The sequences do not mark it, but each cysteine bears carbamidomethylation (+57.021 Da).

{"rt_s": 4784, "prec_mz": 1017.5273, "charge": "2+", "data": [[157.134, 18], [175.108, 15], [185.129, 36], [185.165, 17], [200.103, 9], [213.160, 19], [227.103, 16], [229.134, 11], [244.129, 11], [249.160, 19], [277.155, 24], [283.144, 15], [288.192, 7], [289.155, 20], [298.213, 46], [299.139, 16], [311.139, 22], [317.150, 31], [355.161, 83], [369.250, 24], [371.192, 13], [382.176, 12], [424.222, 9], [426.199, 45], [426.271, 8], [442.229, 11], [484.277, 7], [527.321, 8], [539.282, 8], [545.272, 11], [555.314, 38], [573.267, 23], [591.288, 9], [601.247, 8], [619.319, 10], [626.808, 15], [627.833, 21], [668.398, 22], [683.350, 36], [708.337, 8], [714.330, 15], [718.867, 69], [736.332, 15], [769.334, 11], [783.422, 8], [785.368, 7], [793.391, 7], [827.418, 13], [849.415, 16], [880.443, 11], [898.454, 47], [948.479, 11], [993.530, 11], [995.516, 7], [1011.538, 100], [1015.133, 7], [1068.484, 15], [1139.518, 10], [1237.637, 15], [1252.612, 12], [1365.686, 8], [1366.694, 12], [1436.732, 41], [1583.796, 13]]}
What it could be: {"AILAGELDDLPEQAFYLVG": "almost certain, 99%"}
Modifications: none | Mass error: +2.1 ppm | Intensity explained: 54% | Backbone bonds with an ion: 15 of 18 | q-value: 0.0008 | From protein: ATP synthase subunit beta (atpD, P26527) | Location: 450-468 | Protein's organism: Synechocystis sp. | Neutral mass: 2033.040 Da | Residues whose order the peaks leave open: A1-I2, P11-E12, V18-G19
Peaks accounted for:
1011.54: b10+
355.16: int. PEQ
898.45: b9+
298.21: b3+
426.20: int. PEQA
1436.73: b14+
555.31: b6+
185.13: b2+
369.25: b4+
573.27: int. PEQAF
668.40: b7+
157.13: a2+
736.33: int. PEQAFY
175.11: y2+
1237.64: b12+
1583.80: b15+
371.19: int. LAGE
382.18: int. AFY
1366.69: b13+ isotope
993.53: b10-H2O+
880.44: b9-H2O+
424.22: int. FYL
527.32: a6+
426.27: b5+
1365.69: b13+
783.42: b8+
288.19: y3+

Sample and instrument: The sample comes from Synechocystis sp. PCC 6803 substr. GT-I. Sample conditions: strain: PCC 6803 substrain GT-I; material: cells; medium: BG-11; setting: turbidostat photobioreactor, artificial day-night light regime, 7% CO2. Proteolysis was carried out with trypsin. Note that the data were acquired on Q Exactive HF with HCD fragmentation.